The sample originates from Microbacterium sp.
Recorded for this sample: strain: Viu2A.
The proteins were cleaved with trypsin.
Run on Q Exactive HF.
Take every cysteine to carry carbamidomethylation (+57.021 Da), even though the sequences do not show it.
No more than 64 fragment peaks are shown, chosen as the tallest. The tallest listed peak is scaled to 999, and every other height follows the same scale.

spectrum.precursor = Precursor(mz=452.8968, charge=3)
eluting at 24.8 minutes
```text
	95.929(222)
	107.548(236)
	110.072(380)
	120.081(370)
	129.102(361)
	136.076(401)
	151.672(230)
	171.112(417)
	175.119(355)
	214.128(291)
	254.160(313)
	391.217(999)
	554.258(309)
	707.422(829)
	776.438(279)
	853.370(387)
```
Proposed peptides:
1) RPHIGGNAYSER - 90%
PTMs: none
Chemical formula: C57H89N21O18
Calculated monoisotopic mass: 1355.6694 Da
Mass error: -0.6 ppm
Intensity explained: 56%
Backbone bonds with an ion: 5 of 11
Source protein: UDP-galactopyranose mutase (glf, A0AAD3ZZF5)
Peaks accounted for: [(175.119, "y_1"), (554.258, "y_4"), (853.370, "y_8"), (254.160, "b_2"), (391.217, "b_3"), (171.112, "int(IG)"), (110.072, "H immonium"), (136.076, "Y immonium")]